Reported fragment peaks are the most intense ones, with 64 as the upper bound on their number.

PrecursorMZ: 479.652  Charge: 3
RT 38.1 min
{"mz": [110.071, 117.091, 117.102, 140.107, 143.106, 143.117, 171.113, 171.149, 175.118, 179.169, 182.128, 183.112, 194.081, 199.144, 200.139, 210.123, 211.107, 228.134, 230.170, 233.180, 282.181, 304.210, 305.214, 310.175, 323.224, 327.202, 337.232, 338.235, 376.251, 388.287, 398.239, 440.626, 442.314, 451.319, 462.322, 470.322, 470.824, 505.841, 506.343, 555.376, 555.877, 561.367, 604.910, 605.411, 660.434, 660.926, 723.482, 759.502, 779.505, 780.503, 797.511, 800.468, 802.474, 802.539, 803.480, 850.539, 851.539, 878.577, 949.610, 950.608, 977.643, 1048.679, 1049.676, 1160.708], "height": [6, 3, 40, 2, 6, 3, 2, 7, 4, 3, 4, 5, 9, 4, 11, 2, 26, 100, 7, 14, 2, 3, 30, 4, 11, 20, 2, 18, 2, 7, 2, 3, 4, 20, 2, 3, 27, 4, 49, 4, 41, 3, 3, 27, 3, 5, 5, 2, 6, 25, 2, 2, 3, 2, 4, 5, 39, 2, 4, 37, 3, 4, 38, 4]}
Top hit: VQVVAGK[TMTpro]K[TMTpro] 0.99
Formula: C53[13C]14H119N13[15N]4O16
Calculated mass: 1435.9372 Da
Protein: Kininogen-1 (KNG1, P01042)
Measured neutral mass: 1435.934 Da
Order not shown by the fragments: V1-Q2
Fragment annotation: b_2 228.134, y_4^2 506.343, y_5^2 555.877, intact tag 305.214, y_6^2 605.411, y_3^2 470.824, b_2-NH3 211.107, y_1 451.319, b_3 327.202, a_2 200.139, int VV-CO 171.149, y_7-NH3^2 660.926, y_2^2 442.314, b_3-NH3 310.175, int VV 199.144, int AGK[TMTpro] 561.367, int VA-CO 143.117, int VAGK[TMTpro] 660.434, b_2-H2O 210.123, int QVVA 398.239, int VA 171.113

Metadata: Organism(s): Homo sapiens. The sample was digested using trypsin. Acquisition details: instrument Orbitrap Exploris 480, fragmentation HCD.